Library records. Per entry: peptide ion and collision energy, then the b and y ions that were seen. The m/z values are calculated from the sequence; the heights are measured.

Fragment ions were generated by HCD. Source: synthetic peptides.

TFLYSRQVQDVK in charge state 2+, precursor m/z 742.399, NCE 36
mz: 147.113 | rel: 0.43 | ion: y1
mz: 246.181 | rel: 0.50 | ion: y2
mz: 249.123 | rel: 0.62 | ion: b2
mz: 361.208 | rel: 0.09 | ion: y3
mz: 362.207 | rel: 0.15 | ion: b3
mz: 489.267 | rel: 0.05 | ion: y4
mz: 525.271 | rel: 0.02 | ion: b4
mz: 561.799 | rel: 0.03 | ion: y9^2
mz: 588.335 | rel: 0.02 | ion: y5
mz: 618.341 | rel: 0.06 | ion: y10^2
mz: 691.875 | rel: 0.03 | ion: y11^2
mz: 716.394 | rel: 0.02 | ion: y6
mz: 768.404 | rel: 0.11 | ion: b6
mz: 872.495 | rel: 0.03 | ion: y7
mz: 896.462 | rel: 0.09 | ion: b7
mz: 959.527 | rel: 0.14 | ion: y8
mz: 995.531 | rel: 0.12 | ion: b8
mz: 1122.590 | rel: 0.24 | ion: y9
mz: 1123.589 | rel: 0.16 | ion: b9
mz: 1235.674 | rel: 0.23 | ion: y10
mz: 1238.616 | rel: 1.00 | ion: b10
mz: 1337.685 | rel: 0.04 | ion: b11

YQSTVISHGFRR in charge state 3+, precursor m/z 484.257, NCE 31
mz: 175.119 | rel: 0.07 | ion: y1
mz: 292.129 | rel: 0.10 | ion: b2
mz: 336.688 | rel: 0.02 | ion: y5^2
mz: 380.204 | rel: 0.04 | ion: y6^2
mz: 436.746 | rel: 0.07 | ion: y7^2
mz: 486.280 | rel: 0.06 | ion: y8^2
mz: 535.310 | rel: 0.01 | ion: y4
mz: 536.804 | rel: 0.11 | ion: y9^2
mz: 580.320 | rel: 1.00 | ion: y10^2
mz: 644.349 | rel: 0.18 | ion: y11^2
mz: 759.401 | rel: 0.02 | ion: y6

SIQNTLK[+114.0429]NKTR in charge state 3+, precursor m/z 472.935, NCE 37
mz: 175.119 | rel: 0.39 | ion: y1
mz: 201.123 | rel: 0.25 | ion: b2
mz: 259.656 | rel: 0.03 | ion: y4^2
mz: 276.167 | rel: 0.38 | ion: y2
mz: 329.182 | rel: 0.05 | ion: b3
mz: 380.725 | rel: 0.21 | ion: y5^2
mz: 404.262 | rel: 0.30 | ion: y3
mz: 437.267 | rel: 0.24 | ion: y6^2
mz: 487.791 | rel: 0.29 | ion: y7^2
mz: 518.305 | rel: 1.00 | ion: y4
mz: 544.812 | rel: 0.22 | ion: y8^2
mz: 571.320 | rel: 0.07 | ion: b9^2
mz: 608.841 | rel: 0.07 | ion: y9^2
mz: 760.442 | rel: 0.82 | ion: y5
mz: 873.526 | rel: 0.40 | ion: y6
mz: 974.574 | rel: 0.30 | ion: y7
mz: 1088.617 | rel: 0.09 | ion: y8

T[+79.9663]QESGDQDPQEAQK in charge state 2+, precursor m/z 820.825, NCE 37
mz: 147.113 | rel: 0.10 | ion: y1
mz: 275.171 | rel: 0.08 | ion: y2
mz: 346.208 | rel: 0.20 | ion: y3
mz: 475.251 | rel: 0.15 | ion: y4
mz: 603.310 | rel: 0.03 | ion: y5
mz: 700.362 | rel: 1.00 | ion: y6
mz: 815.389 | rel: 0.14 | ion: y7
mz: 943.448 | rel: 0.08 | ion: y8
mz: 1058.475 | rel: 0.06 | ion: y9
mz: 1115.496 | rel: 0.14 | ion: y10
mz: 1202.528 | rel: 0.26 | ion: y11
mz: 1331.571 | rel: 0.07 | ion: y12

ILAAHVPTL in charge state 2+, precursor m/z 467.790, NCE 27
mz: 132.102 | rel: 0.21 | ion: y1
mz: 227.175 | rel: 0.54 | ion: b2
mz: 233.150 | rel: 0.09 | ion: y2
mz: 298.213 | rel: 0.04 | ion: b3
mz: 303.192 | rel: 0.02 | ion: b6^2
mz: 330.202 | rel: 0.26 | ion: y3
mz: 351.719 | rel: 0.03 | ion: b7^2
mz: 402.242 | rel: 0.08 | ion: b8^2
mz: 411.248 | rel: 0.05 | ion: y8^2
mz: 429.271 | rel: 0.07 | ion: y4
mz: 506.309 | rel: 0.11 | ion: b5
mz: 566.330 | rel: 0.06 | ion: y5
mz: 605.377 | rel: 0.35 | ion: b6
mz: 637.367 | rel: 0.07 | ion: y6
mz: 702.430 | rel: 0.03 | ion: b7
mz: 708.404 | rel: 1.00 | ion: y7
mz: 803.477 | rel: 0.22 | ion: b8
mz: 821.488 | rel: 0.37 | ion: y8

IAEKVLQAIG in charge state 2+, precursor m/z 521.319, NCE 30
mz: 185.128 | rel: 0.27 | ion: b2
mz: 189.123 | rel: 0.28 | ion: y2
mz: 260.160 | rel: 0.04 | ion: y3
mz: 314.171 | rel: 0.04 | ion: b3
mz: 388.219 | rel: 0.03 | ion: y4
mz: 391.742 | rel: 0.22 | ion: b7^2
mz: 427.261 | rel: 0.30 | ion: b8^2
mz: 442.266 | rel: 0.04 | ion: b4
mz: 541.334 | rel: 0.09 | ion: b5
mz: 654.419 | rel: 0.08 | ion: b6
mz: 728.466 | rel: 0.02 | ion: y7
mz: 782.477 | rel: 0.19 | ion: b7
mz: 853.514 | rel: 1.00 | ion: b8
mz: 857.509 | rel: 0.09 | ion: y8
mz: 928.546 | rel: 0.07 | ion: y9

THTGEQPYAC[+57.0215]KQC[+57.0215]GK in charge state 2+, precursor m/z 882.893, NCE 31
mz: 239.114 | rel: 1.00 | ion: b2
mz: 340.162 | rel: 0.35 | ion: b3
mz: 364.165 | rel: 0.23 | ion: y3
mz: 492.223 | rel: 0.16 | ion: y4
mz: 526.226 | rel: 0.21 | ion: b5
mz: 620.318 | rel: 0.21 | ion: y5
mz: 654.284 | rel: 0.48 | ion: b6
mz: 763.840 | rel: 0.30 | ion: y13^2
mz: 780.349 | rel: 0.29 | ion: y6
mz: 832.369 | rel: 0.19 | ion: y14^2
mz: 851.386 | rel: 0.19 | ion: y7
mz: 914.400 | rel: 0.05 | ion: b8
mz: 985.437 | rel: 0.08 | ion: b9
mz: 1111.502 | rel: 0.99 | ion: y9
mz: 1145.468 | rel: 0.05 | ion: b10
mz: 1425.625 | rel: 0.24 | ion: y12
mz: 1526.673 | rel: 0.35 | ion: y13

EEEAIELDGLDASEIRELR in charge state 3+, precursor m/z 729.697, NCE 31
mz: 175.119 | rel: 0.04 | ion: y1
mz: 259.092 | rel: 0.12 | ion: b2
mz: 288.203 | rel: 0.12 | ion: y2
mz: 343.719 | rel: 0.02 | ion: y5^2
mz: 388.135 | rel: 0.08 | ion: b3
mz: 459.172 | rel: 0.08 | ion: b4
mz: 487.275 | rel: 0.19 | ion: y8^2
mz: 544.788 | rel: 0.04 | ion: y9^2
mz: 572.256 | rel: 0.02 | ion: b5
mz: 601.330 | rel: 0.02 | ion: y10^2
mz: 629.841 | rel: 0.47 | ion: y11^2
mz: 686.431 | rel: 0.02 | ion: y5
mz: 687.355 | rel: 0.31 | ion: y12^2
mz: 701.299 | rel: 0.01 | ion: b6
mz: 743.897 | rel: 0.45 | ion: y13^2
mz: 808.418 | rel: 1.00 | ion: y14^2
mz: 864.960 | rel: 0.43 | ion: y15^2
mz: 900.479 | rel: 0.23 | ion: y16^2
mz: 965.000 | rel: 0.19 | ion: y17^2
mz: 973.543 | rel: 0.02 | ion: y8

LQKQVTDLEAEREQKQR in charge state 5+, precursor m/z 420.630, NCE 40
mz: 175.119 | rel: 0.58 | ion: y1
mz: 216.140 | rel: 0.02 | ion: y3^2
mz: 242.150 | rel: 0.13 | ion: b2
mz: 303.178 | rel: 0.24 | ion: y2
mz: 348.856 | rel: 0.01 | ion: y8^3
mz: 370.245 | rel: 0.03 | ion: b3
mz: 422.741 | rel: 0.23 | ion: y6^2
mz: 431.272 | rel: 0.12 | ion: y3
mz: 487.262 | rel: 0.18 | ion: y7^2
mz: 498.303 | rel: 0.13 | ion: b4
mz: 514.270 | rel: 0.27 | ion: b13^3
mz: 522.781 | rel: 1.00 | ion: y8^2
mz: 559.331 | rel: 0.13 | ion: y4
mz: 587.302 | rel: 0.78 | ion: y9^2
mz: 643.844 | rel: 0.36 | ion: y10^2
mz: 688.374 | rel: 0.15 | ion: y5
mz: 701.358 | rel: 0.20 | ion: y11^2
mz: 751.882 | rel: 0.06 | ion: y12^2

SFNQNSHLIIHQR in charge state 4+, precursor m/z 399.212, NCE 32
mz: 175.119 | rel: 0.33 | ion: y1
mz: 220.622 | rel: 0.30 | ion: y3^2
mz: 235.108 | rel: 0.13 | ion: b2
mz: 277.164 | rel: 0.13 | ion: y4^2
mz: 303.178 | rel: 0.46 | ion: y2
mz: 306.187 | rel: 0.05 | ion: y7^3
mz: 333.706 | rel: 0.08 | ion: y5^2
mz: 335.198 | rel: 0.05 | ion: y8^3
mz: 390.248 | rel: 0.13 | ion: y6^2
mz: 431.223 | rel: 0.08 | ion: b11^3
mz: 440.236 | rel: 1.00 | ion: y3
mz: 458.777 | rel: 0.29 | ion: y7^2
mz: 502.293 | rel: 0.19 | ion: y8^2
mz: 553.320 | rel: 0.94 | ion: y4
mz: 559.315 | rel: 0.21 | ion: y9^2
mz: 623.344 | rel: 0.03 | ion: y10^2
mz: 666.405 | rel: 0.73 | ion: y5
mz: 680.366 | rel: 0.06 | ion: y11^2
mz: 779.489 | rel: 0.45 | ion: y6
mz: 916.548 | rel: 0.05 | ion: y7
mz: 1003.580 | rel: 0.04 | ion: y8

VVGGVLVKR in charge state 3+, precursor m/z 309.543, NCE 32
mz: 175.119 | rel: 0.60 | ion: y1
mz: 199.144 | rel: 0.04 | ion: b2
mz: 258.187 | rel: 0.16 | ion: y4^2
mz: 303.214 | rel: 0.30 | ion: y2
mz: 307.721 | rel: 0.05 | ion: y5^2
mz: 313.187 | rel: 0.03 | ion: b4
mz: 336.232 | rel: 0.06 | ion: y6^2
mz: 364.742 | rel: 0.11 | ion: y7^2
mz: 402.282 | rel: 0.70 | ion: y3
mz: 515.366 | rel: 1.00 | ion: y4
mz: 525.340 | rel: 0.02 | ion: b6
mz: 614.435 | rel: 0.09 | ion: y5
mz: 671.456 | rel: 0.15 | ion: y6
mz: 728.478 | rel: 0.51 | ion: y7

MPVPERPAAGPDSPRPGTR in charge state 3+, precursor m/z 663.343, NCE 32
mz: 175.119 | rel: 0.10 | ion: y1
mz: 229.101 | rel: 0.08 | ion: b2
mz: 328.169 | rel: 0.19 | ion: b3
mz: 342.201 | rel: 0.05 | ion: y6^2
mz: 385.717 | rel: 1.00 | ion: y7^2
mz: 430.241 | rel: 0.08 | ion: y4
mz: 639.831 | rel: 0.13 | ion: y13^2
mz: 710.365 | rel: 0.05 | ion: b6
mz: 717.882 | rel: 0.03 | ion: y14^2
mz: 770.427 | rel: 0.04 | ion: y7
mz: 779.893 | rel: 0.04 | ion: b15^2
mz: 830.929 | rel: 0.09 | ion: y16^2
mz: 880.464 | rel: 0.03 | ion: y17^2
mz: 885.454 | rel: 0.02 | ion: y8
mz: 907.454 | rel: 0.04 | ion: b18^2
mz: 928.990 | rel: 0.03 | ion: y18^2
mz: 1218.594 | rel: 0.23 | ion: b12